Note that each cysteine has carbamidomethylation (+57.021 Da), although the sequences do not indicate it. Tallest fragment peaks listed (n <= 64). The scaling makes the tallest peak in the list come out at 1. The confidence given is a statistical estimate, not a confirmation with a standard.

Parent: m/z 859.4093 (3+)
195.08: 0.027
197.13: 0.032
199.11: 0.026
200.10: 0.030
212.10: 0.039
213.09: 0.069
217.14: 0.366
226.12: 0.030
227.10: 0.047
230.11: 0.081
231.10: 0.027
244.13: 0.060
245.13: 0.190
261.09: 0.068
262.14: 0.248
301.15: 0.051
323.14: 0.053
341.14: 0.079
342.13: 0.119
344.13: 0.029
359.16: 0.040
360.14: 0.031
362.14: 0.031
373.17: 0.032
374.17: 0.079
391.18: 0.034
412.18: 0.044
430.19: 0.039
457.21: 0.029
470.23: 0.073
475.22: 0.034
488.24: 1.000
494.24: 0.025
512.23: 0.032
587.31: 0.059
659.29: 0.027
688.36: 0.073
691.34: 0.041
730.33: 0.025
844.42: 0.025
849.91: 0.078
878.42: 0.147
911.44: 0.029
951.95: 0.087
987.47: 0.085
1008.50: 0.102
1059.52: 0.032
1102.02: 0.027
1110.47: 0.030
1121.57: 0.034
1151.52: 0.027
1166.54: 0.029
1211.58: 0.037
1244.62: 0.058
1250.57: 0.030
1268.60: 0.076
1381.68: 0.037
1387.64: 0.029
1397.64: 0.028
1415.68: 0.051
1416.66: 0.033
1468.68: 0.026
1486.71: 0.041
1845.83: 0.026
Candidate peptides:
1. LMETQAFGPGYHGQGGTGVTVPEDK	99%
Calculated mass: 2575.2013 Da | Precursor error: +1.8 ppm | Share of listed intensity explained: 81% | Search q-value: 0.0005 | Protein's organism: Caenorhabditis elegans | Residues the ladder does not order: L1-M2, F7-G8, P9-Y11, G13-Q14, G15-V19, D24-K25
Fragment annotation: 197.13 int. VP, 199.11 int. PE-CO, 200.10 int. QA, 212.10 int. GPG, 213.09 int. ET-H2O, 217.14 a2, 227.10 int. PE, 230.11 int. TQ, 231.10 int. ET, 244.13 y2-H2O, 245.13 b2, 261.09 int. ME, 262.14 y2, 301.15 int. TQA, 341.14 int. ETQ-H2O, 342.13 int. PED, 344.13 int. MET-H2O, 359.16 int. ETQ, 362.14 int. MET, 373.17 y3-H2O, 374.17 b3, 391.18 y3, 430.19 int. ETQA, 457.21 b4-H2O, 470.23 y4-H2O, 475.22 b4, 488.24 y4, 512.23 int. PGYHG, 587.31 y5, 688.36 y6, 691.34 y14 2+, 849.91 y17 2+, 878.42 b8, 951.95 y19 2+, 987.47 y20 2+, 1059.52 y11, 1102.02 y22 2+, 1166.54 y23 2+, 1244.62 y13, 1381.68 y14

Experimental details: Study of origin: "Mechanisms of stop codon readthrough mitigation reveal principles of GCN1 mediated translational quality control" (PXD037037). Organisms in this study: Caenorhabditis elegans and Homo sapiens. The protein sample was treated with trypsin for digestion. Note that the data were acquired on Q Exactive HF with HCD fragmentation.